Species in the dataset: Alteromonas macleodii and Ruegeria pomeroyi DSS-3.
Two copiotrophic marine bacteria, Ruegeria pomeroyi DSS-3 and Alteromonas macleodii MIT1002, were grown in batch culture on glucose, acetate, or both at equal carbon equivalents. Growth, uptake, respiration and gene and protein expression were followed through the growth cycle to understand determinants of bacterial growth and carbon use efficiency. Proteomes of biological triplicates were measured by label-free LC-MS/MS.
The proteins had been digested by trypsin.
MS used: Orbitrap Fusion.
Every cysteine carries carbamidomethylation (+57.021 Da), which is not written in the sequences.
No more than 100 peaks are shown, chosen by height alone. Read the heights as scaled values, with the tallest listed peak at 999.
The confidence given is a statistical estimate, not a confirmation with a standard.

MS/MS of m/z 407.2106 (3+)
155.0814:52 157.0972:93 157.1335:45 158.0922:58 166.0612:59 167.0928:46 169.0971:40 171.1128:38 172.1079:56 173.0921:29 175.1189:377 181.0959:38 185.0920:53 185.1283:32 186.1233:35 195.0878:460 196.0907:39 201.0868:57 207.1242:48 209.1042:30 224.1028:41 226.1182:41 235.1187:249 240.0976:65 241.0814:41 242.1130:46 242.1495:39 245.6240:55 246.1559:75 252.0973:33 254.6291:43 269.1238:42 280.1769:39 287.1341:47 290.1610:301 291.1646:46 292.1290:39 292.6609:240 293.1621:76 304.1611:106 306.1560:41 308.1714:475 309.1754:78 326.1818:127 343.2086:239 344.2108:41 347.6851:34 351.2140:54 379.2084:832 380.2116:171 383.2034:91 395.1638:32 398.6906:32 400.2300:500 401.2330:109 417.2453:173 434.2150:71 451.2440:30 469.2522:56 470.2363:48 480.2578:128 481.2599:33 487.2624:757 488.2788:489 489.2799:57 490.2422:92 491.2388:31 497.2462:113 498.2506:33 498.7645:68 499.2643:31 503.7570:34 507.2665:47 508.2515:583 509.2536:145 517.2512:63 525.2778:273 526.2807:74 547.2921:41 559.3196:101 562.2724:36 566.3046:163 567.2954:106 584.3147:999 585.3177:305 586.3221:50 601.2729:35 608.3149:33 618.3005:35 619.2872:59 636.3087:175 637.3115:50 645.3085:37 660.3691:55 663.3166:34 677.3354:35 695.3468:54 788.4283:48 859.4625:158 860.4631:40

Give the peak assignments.
175.1189 y1 +R; 246.1559 y2 +A; 343.2086 y3 +P; 172.1079 y3^2+; 400.2300 y4 +G; 487.2624 y5 +S; 584.3147 y6 +P; 292.6609 y6^2+; 195.0878 b2 +HG; 308.1714 b3 +L; 379.2084 b4 +A; 508.2515 b5 +E; 254.6291 b5^2+; 636.3087 b6 +Q; 158.0922 y1-NH3; 326.1818 y3-NH3; 383.2034 y4-NH3; 469.2522 y5-H2O; 470.2363 y5-NH3; 566.3046 y6-H2O; 695.3468 y7-NH3; 347.6851 y7-H2O^2+; 290.1610 b3-H2O; 490.2422 b5-H2O; 245.6240 b5-H2O^2+; 618.3005 b6-H2O; 619.2872 b6-NH3; 167.0928 a2; 280.1769 a3; 351.2140 a4; 480.2578 a5; 608.3149 a6; 155.0814 int GP; 157.0972 int PS-CO; 157.1335 int LA-CO; 169.0971 int PA; 171.1128 int GL; 173.0921 int AE-CO; 185.0920 int PS; 185.1283 int LA; 201.0868 int AE; 224.1028 int PSG-H2O; 242.1130 int PSG; 242.1495 int GLA; 196.0907 b2 isotope; 291.1646 b3-H2O isotope; 293.1621 y6^2+ isotope; 309.1754 b3 isotope; 344.2108 y3 isotope; 380.2116 b4 isotope; 401.2330 y4 isotope; 481.2599 a5 isotope; 509.2536 b5 isotope; 585.3177 y6 isotope; 586.3221 y6 2nd isotope; 637.3115 b6 isotope

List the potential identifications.
HGLAEQPSGPAR, probability 99%
Likely co-fragmented peptide: GAPHAQTAAIER/3 at m/z 407.88, with 226.1182 b3; 304.1611 y2; 417.2453 y3; 434.2150 b5; 488.2788 y4; 559.3196 y5; 562.2724 b6; 660.3691 y6; 663.3166 b7; 788.4283 y7; 859.4625 y8